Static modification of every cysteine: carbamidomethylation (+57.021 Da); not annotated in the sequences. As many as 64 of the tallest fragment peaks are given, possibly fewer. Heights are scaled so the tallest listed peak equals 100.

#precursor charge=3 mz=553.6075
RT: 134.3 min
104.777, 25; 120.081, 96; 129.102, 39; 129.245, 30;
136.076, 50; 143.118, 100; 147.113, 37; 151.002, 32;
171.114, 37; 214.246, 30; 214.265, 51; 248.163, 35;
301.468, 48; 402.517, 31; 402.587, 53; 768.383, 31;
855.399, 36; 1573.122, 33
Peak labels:
143.118 a2
120.081 F immonium
136.076 Y immonium
129.102 y1-H2O
147.113 y1
171.114 b2
855.399 y7
248.163 y2
768.383 y6
Suggested sequence: GLEYLDLSFNQMTK
Estimated confidence: highly likely
Calculated mass: 1657.8022 Da
Mass error: -0.9 ppm
Intensity explained: 58%
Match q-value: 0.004
Measured neutral mass: 1657.801 Da
Stretches of unproven order: G1-L2, E3-L7, F9-M12

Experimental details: Sample species: Sus scrofa domesticus. Digestion was done with trypsin. Instrument: Q Exactive HF, HCD.